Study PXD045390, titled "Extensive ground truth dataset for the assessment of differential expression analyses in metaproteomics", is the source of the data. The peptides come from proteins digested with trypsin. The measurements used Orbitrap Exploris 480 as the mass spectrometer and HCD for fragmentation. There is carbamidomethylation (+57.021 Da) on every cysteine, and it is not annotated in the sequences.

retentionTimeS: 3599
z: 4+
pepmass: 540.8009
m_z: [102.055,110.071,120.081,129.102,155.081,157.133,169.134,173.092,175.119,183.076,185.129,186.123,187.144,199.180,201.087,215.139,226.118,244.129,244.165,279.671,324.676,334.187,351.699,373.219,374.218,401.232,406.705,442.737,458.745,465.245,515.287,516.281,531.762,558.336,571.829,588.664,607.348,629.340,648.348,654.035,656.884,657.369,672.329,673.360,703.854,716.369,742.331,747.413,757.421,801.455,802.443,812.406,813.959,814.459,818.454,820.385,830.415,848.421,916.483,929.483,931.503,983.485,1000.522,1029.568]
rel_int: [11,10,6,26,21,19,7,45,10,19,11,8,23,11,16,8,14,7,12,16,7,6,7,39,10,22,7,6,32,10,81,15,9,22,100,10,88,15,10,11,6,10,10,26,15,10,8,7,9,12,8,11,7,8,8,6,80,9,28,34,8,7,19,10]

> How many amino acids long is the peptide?
Length: 20 residues.

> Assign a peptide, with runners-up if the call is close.
EAPVHLSNVAIIDKDGKPTR
Probability: 0.99

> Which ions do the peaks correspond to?
102.055  a1
110.071  immonium H
157.133  int(AI-CO)
173.092  a2
175.119  y1
183.076  b2-H2O
185.129  int(AI)
186.123  int(GK)
201.087  b2
244.129  int(DK)
279.671  y5++
334.187  int(PVH)
373.219  y3
401.232  y7++
458.745  y8++
465.245  b9-H2O++
515.287  y9++
558.336  y5
571.829  y10++
588.664  y16+++
607.348  y11++
629.340  b6-H2O
648.348  int(PVHLSN)
654.035  y18+++
656.884  y12++
673.360  y6
716.369  b7-H2O
757.421  y14++
801.455  y7
813.959  y15++
814.459  y15++ isotope
830.415  b8-H2O
848.421  b8
916.483  y8
929.483  b9-H2O
1000.522  b10-H2O
1029.568  y9

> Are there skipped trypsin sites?
Cleavage was missed after K14, for a total of 1.